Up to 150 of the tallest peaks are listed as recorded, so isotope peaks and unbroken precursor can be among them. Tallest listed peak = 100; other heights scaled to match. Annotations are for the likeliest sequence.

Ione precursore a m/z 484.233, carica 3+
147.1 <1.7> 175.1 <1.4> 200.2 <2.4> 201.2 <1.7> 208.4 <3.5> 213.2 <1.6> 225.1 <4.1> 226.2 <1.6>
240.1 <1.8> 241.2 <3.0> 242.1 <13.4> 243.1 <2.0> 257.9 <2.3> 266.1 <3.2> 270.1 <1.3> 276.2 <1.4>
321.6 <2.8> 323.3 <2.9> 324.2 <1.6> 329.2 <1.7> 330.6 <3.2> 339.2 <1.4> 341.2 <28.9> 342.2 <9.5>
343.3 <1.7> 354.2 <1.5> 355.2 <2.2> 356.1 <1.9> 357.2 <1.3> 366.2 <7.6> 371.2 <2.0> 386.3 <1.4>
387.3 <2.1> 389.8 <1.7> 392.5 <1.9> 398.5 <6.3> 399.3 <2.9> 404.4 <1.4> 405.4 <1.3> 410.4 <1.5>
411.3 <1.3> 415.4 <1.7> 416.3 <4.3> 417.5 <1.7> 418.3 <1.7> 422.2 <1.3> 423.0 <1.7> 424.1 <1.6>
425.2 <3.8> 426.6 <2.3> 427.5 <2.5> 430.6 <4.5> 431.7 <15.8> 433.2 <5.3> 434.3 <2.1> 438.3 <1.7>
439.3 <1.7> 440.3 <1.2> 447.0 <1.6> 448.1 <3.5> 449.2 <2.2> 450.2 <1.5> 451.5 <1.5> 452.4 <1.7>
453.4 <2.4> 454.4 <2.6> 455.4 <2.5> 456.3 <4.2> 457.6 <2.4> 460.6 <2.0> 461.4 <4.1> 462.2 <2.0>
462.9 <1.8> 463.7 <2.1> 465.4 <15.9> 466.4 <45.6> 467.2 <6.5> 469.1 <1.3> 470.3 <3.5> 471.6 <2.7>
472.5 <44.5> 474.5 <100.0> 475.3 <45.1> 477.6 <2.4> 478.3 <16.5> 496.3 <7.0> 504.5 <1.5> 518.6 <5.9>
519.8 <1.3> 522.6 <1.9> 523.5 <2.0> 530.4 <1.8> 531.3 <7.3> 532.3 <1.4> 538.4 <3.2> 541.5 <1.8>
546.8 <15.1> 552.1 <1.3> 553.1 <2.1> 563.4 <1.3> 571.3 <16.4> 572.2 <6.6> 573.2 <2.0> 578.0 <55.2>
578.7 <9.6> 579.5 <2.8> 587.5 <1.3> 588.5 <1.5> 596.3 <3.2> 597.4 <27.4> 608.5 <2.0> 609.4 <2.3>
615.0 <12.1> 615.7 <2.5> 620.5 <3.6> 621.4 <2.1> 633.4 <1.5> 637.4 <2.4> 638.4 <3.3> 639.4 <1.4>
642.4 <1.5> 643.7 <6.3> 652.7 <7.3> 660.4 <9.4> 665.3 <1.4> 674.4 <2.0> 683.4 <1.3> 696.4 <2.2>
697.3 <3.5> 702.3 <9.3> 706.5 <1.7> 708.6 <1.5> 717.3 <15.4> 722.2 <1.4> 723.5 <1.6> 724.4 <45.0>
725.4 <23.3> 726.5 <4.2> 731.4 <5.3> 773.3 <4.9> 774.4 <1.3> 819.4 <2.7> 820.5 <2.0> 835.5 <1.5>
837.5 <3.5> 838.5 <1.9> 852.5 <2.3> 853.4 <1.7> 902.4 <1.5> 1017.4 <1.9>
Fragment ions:
y3: 416.3
y4: 531.3
y5: 660.4
y6: 731.4
y7^2: 431.7
y8^2: 496.3
y9^2: 546.8
y10^2: 597.4
b3-H2O: 341.2
b5-H2O: 571.3
b6-H2O: 702.3
parent-H2O^3: 478.3
y3 isotope: 417.5
y4 isotope: 532.3
Likeliest peptide: QETTEMAEDIRK, very strong, 99%
Modified residues: none | Molecular formula: C58H99N17O24S | Calculated mass: 1449.6770 Da | Cleavages seen: 8 of 11 | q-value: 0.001 | Protein: Phosphoenolpyruvate-protein phosphotransferase (SAMN02745229_00590, A0A1M5TQV7) | Location: 50-61 | Organism: Butyrivibrio fibrisolvens | Precursor neutral mass: 1449.677 Da | Order not fixed by the main ion series: Q1-E2, I10-K12

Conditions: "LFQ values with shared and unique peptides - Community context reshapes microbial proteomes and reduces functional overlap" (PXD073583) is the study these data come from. Cell pellets sonicated, proteins separated by SDS-PAGE with in-gel digestion, or S-Trap plus basic pH reversed-phase fractionation for pairwise pellets; supernatants enriched with StrataClean beads then gel. C18 nanoLC, CID data-dependent MS/MS on LTQ Orbitrap, Velos Pro or Elite. The sample: medium: YCFA medium. The sample was digested using trypsin. Fragmented using CID. Fragment m/z values are accurate only to about 0.5.